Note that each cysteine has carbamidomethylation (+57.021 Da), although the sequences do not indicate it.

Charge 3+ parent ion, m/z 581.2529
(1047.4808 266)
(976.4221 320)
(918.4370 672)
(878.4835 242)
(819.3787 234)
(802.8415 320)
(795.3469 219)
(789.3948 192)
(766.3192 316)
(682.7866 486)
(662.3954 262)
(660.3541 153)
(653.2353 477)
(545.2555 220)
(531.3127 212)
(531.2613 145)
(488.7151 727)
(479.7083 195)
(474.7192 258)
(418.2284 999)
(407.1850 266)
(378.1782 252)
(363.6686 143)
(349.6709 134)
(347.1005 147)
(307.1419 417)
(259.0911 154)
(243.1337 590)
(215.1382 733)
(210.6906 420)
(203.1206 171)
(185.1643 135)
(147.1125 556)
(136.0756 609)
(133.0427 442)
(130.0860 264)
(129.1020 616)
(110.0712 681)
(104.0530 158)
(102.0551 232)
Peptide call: HDRPGYSYICDACK
Probability correct: 0.99
Formula: C73H108N22O24S2 | Monoisotopic mass: 1740.7348 Da | Share of listed intensity explained: 55% | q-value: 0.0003 | Source protein: Uncharacterized protein LOC116297682 (LOC116297682, A0A6P8HZL6) | Location: 73-86 | Precursor neutral mass: 1740.737 Da | Residues the ladder does not order: D2-Y6, C10-D11
Peak assignments: 488.7151 [b8^2]; 110.0712 [H immonium]; 129.1020 [y1-18]; 136.0756 [Y immonium]; 147.1125 [y1]; 682.7866 [b11^2]; 653.2353 [y5]; 133.0427 [C(cam) immonium]; 307.1419 [y2]; 976.4221 [b8]; 802.8415 [y13^2]; 766.3192 [y6]; 407.1850 [b7^2]; 130.0860 [y1-17]; 378.1782 [y3]; 545.2555 [b9^2]; 795.3469 [b7-18]; 479.7083 [b8-18^2]; 347.1005 [int(CDA)]; 363.6686 [b6^2]

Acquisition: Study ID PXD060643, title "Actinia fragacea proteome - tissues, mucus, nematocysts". Species: Actinia fragacea. Sample conditions: extract: SDT buffer protein extract, trypsin digest. Proteolytic enzyme: trypsin. Instrument of acquisition: Q Exactive HF.